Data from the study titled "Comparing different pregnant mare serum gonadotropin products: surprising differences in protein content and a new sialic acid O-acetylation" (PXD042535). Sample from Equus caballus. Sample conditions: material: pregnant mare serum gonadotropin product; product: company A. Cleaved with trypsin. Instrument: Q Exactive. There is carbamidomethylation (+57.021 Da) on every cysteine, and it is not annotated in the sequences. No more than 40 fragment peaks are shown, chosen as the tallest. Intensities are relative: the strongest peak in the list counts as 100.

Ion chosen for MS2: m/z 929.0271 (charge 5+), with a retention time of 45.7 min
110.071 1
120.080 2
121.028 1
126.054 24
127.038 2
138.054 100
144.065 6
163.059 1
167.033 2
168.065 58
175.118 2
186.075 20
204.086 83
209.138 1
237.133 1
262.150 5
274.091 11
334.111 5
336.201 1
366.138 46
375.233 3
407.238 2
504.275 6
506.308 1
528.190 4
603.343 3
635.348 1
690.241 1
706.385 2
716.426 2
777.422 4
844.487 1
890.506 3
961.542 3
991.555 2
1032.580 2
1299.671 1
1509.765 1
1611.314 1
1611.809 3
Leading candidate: VVHAVEAALAAFNAQNN[Glycan:HexNAc4Hex5]GSYFQLVEISR
Confidence in the match: 0.90
Also possible: -
Molecular formula: C197H310N42O86
Calculated mass: 4640.1175 Da
Precursor error: -4.0 ppm
Bonds covered: 17 of 27
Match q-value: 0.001
Peaks accounted for:
110.071  immonium H
120.080  immonium F
138.054  oxonium HexNAc fragment
144.065  oxonium HexNAc fragment
168.065  oxonium HexNAc-2H2O
175.118  y1
186.075  oxonium HexNAc-H2O
204.086  oxonium HexNAc
209.138  int(VH-CO)
237.133  int(VH)
262.150  y2
336.201  b3
366.138  oxonium HexHexNAc
375.233  y3
407.238  b4
504.275  y4
506.308  b5
528.190  oxonium Hex2HexNAc
603.343  y5
635.348  b6
706.385  b7
716.426  y6
777.422  b8
844.487  y7
890.506  b9
961.542  b10
991.555  y8
1032.580  b11
1509.765  Y0++
1611.314  Y1++
1611.809  Y1++ 13C